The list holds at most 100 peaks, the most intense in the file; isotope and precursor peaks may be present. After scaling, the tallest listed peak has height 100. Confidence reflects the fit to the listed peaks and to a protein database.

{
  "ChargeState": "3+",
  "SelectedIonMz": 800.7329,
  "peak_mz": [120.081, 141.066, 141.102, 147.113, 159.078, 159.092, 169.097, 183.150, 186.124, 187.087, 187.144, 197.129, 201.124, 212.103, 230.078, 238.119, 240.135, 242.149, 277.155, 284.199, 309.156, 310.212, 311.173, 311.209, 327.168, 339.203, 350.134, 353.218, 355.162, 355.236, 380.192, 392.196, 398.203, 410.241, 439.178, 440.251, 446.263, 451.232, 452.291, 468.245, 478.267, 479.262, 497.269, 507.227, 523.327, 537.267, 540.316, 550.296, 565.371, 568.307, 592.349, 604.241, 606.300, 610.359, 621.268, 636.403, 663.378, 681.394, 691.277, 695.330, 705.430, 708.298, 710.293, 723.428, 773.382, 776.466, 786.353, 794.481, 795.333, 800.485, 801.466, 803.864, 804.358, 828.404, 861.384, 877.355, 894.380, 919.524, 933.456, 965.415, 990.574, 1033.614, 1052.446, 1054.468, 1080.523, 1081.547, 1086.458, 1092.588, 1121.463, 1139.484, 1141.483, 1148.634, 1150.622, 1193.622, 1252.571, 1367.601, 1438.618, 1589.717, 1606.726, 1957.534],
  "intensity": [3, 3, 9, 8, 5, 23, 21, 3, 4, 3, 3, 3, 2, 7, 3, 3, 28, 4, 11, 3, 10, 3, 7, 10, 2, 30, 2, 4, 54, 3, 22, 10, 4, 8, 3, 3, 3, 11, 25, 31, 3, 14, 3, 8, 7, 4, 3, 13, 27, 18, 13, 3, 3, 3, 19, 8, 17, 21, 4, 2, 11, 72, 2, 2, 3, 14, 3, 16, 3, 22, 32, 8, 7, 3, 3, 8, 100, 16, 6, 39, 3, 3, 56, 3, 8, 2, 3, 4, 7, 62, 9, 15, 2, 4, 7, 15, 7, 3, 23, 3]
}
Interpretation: ASAPAAVILPAADLSSAWSNDNMK
ID confidence: 0.99
Next best: n/a
Mods: none
Chemical formula: C104H166N28O35S
Monoisotopic mass: 2399.1791 Da
Error: -0.9 ppm
Share of listed intensity explained: 77%
Cleavages seen: 18 of 23
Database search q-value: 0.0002
Protein: ATPase family protein 2 homolog (LOC113497517, A0A7E5VX36)
Location: 105-128
Taxon: Trichoplusia ni
Peak labels: 894.380 -> y7, 708.298 -> y6, 1139.484 -> y10, 1052.446 -> y9, 355.162 -> int(PAAD), 965.415 -> y8, 468.245 -> int(PAADL), 339.203 -> int(PAAV), 240.135 -> int(APA), 565.371 -> int(PAAVIL), 452.291 -> int(PAAVI), 159.092 -> Imm-W, 1606.726 -> y15, 380.192 -> b5-H2O, 169.097 -> int(AP), 681.394 -> b8, 621.268 -> y5, 568.307 -> b7, 663.378 -> b8-H2O, 794.481 -> b9, 1367.601 -> y12, 1148.634 -> b13, 776.466 -> b9-H2O, 550.296 -> b7-H2O, 451.232 -> b6-H2O, 392.196 -> y3, 309.156 -> b4-H2O, 141.102 -> int(AP-CO), 507.227 -> y4, 147.113 -> y1, 803.864 -> y15++, 877.355 -> y7-NH3, 212.103 -> b3-H2O, 1121.463 -> y10-H2O, 1252.571 -> y11, 1438.618 -> y13, 311.173 -> int(APAA), 159.078 -> b2, 691.277 -> y6-NH3, 398.203 -> b5, 242.149 -> int(AAV), 353.218 -> int(LPAA), 230.078 -> int(ND), 439.178 -> y7-NH3++, 1033.614 -> b12, 355.236 -> int(AAVI), 540.316 -> a7, 141.066 -> b2-H2O, 604.241 -> y5-NH3, 1589.717 -> y15-NH3, 284.199 -> int(AVI), 327.168 -> b4, 201.124 -> int(LS)

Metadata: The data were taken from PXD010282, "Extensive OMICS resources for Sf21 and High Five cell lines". Organisms in this study: Spodoptera frugiperda and Trichoplusia ni. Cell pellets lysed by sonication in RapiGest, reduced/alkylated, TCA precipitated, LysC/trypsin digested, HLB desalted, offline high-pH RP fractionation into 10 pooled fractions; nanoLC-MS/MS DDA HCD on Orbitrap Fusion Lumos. Recorded for this sample: strain: High Five; material: cells; extract: tryptic peptides, high pH reversed-phase prefractionated; method: MaxQuant Andromeda peak list, HCD FTMS. The protein sample was treated with trypsin for digestion. Fragments with a clear isotope pattern were recalculated as singly charged ions.